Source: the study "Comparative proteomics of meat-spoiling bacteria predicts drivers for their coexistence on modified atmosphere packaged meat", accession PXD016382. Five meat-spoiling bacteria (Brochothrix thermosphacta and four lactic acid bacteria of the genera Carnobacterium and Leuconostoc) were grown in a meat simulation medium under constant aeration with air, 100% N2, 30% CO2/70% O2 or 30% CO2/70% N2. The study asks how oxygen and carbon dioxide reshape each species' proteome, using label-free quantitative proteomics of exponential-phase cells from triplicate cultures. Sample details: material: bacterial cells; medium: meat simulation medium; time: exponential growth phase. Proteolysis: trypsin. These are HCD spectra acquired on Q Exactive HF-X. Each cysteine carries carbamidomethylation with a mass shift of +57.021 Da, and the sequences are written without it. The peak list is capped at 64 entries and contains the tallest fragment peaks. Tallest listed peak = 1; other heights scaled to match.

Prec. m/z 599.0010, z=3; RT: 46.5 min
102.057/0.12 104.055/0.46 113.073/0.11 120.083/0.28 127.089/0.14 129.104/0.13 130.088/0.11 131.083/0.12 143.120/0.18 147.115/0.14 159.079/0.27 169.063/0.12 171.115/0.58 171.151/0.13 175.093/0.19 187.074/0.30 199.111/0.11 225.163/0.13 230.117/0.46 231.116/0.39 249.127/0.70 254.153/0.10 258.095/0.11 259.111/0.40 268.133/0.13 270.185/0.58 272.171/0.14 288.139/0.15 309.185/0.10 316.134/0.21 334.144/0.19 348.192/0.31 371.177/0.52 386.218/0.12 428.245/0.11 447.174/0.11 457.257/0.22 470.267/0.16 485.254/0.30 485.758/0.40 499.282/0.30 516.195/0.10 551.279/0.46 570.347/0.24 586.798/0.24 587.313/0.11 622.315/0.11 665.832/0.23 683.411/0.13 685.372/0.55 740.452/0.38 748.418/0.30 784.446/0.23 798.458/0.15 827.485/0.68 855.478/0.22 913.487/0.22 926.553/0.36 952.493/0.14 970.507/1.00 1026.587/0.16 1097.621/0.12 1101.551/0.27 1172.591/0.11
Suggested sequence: EGIPTSLAIETSGHAALK
Posterior probability: 0.90
Modified residues: none | Mass error: +16.1 ppm | Matched intensity: 14% | Bond coverage: 6 of 17 | Observed mass: 1793.981 Da
Fragment annotation:
b2 187.074
y15²⁺ 748.418
y15³⁺ 499.282
a2 159.079
y8 784.446
y9 913.487
y1 147.115
y1-H2O 129.104
y11 1097.621
a1 102.057
b2-H2O 169.063
y1-NH3 130.088
Probable second peptide in the scan: VAVVSGLIANPR/2 at m/z 598.37, with b2 171.115, b3 270.185, y3 386.218, y4 457.257, y5 570.347, y7 740.452, y8 827.485, y9 926.553